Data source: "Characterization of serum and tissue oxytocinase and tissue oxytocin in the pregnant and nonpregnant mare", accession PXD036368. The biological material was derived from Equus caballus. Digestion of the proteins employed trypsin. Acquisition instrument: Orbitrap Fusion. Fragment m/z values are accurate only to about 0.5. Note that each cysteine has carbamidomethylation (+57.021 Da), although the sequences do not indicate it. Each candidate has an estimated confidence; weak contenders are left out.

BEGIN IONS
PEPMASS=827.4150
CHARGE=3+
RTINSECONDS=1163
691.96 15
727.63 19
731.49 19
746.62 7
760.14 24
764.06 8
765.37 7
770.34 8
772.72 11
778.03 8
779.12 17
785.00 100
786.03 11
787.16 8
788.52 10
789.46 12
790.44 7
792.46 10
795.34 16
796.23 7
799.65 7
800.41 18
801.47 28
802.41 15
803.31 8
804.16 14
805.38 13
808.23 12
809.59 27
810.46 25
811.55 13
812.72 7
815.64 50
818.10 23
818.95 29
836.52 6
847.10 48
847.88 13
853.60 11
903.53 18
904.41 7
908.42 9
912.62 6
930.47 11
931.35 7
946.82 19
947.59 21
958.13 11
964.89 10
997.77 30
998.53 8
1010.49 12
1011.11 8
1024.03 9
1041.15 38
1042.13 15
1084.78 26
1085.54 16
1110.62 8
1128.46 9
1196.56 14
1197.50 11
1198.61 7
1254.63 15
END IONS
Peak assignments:
731.49  y13²⁺
760.14  y14²⁺
770.34  b9-H2O
785.00  y23³⁺
788.52  b9
801.47  y6
802.41  y6 M+1
847.10  y16²⁺
903.53  y17²⁺
997.77  y19²⁺
1041.15  y20²⁺ or b22²⁺
1084.78  y21²⁺
First choice: AGPSSSTSISSGPGPRPGVQCIPQR
How sure: 0.99
Calculated monoisotopic mass: 2479.2238 Da | Error: -0.2 ppm | Bonds covered: 8 of 24 | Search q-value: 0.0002